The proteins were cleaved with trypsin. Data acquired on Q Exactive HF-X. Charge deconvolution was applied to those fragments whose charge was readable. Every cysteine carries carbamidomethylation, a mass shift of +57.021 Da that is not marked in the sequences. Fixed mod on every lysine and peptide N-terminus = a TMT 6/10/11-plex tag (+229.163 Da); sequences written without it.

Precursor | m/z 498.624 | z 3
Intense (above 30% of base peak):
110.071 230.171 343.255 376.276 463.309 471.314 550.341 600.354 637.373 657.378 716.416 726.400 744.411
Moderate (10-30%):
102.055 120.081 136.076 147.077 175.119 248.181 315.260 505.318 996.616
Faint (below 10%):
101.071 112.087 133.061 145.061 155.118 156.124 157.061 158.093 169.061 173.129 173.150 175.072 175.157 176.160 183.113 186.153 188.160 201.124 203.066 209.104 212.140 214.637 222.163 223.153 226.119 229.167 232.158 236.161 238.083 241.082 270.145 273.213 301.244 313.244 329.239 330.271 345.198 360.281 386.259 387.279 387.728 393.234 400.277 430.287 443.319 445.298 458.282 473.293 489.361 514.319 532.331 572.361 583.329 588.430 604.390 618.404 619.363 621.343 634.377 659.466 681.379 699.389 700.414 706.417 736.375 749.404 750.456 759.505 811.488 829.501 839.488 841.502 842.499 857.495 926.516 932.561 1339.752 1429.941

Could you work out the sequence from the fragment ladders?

The 3+ precursor at m/z 498.624 corresponds to a neutral mass of 1492.850 Da.

Series: y; read from: C-terminus; start: water plus a proton (19.018):
y1 376.276: +357.258 = K(+229.16)
y2 463.309: +87.033 = S
y3 550.341: +87.032 = S
y4 637.373: +87.032 = S
y5 750.456: +113.083 = L/I
From the last y ion up to MH+: 743.40 = a stretch that the mass alone does not identify

b series from the N-terminal end, starting value H+ (1.007):
b1 343.255: +342.248 = L/I with the terminal +229.16
b2 471.314: +128.059 = Q
b3 600.354: +129.040 = E
b4 657.378: +57.024 = G
b5 744.411: +87.033 = S
b6 857.495: +113.084 = L/I

Peptide matched to the spectrum: LQEGSLSSSK, computed mass 1492.850 Da. The masses do not tell L from I, so that choice is not read from the ladders.

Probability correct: 99%
Fragment ions:
- intact tag, 230.171
- b(5), 744.411
- y(2), 463.309
- y(1), 376.276
- y(4), 637.373
- b(2), 471.314
- y(3), 550.341
- b(3), 600.354
- b(5)-18, 726.400
- b(4), 657.378
- b(1), 343.255
- a(5), 716.416
- immonium E, 102.055
- a(1), 315.260
- internal SS-28, 147.077
- a(3), 572.361
- internal SL-28, 173.129
- b(6)-18, 839.488
- internal SS, 175.072
- y(3)-18, 532.331
- b(6), 857.495
- internal SS-18, 157.061
- internal SL, 201.124
- a(2), 443.319
- y(4)-18, 619.363
- a(6), 829.501
- y(2)-18, 445.298
- y(2)-18^2+, 223.153
- internal SL-18, 183.113
- b(7)-18, 926.516
- immonium Q, 101.071
- internal GS, 145.061
- y(2)^2+, 232.158
- b(3)-17, 583.329
- y(5), 750.456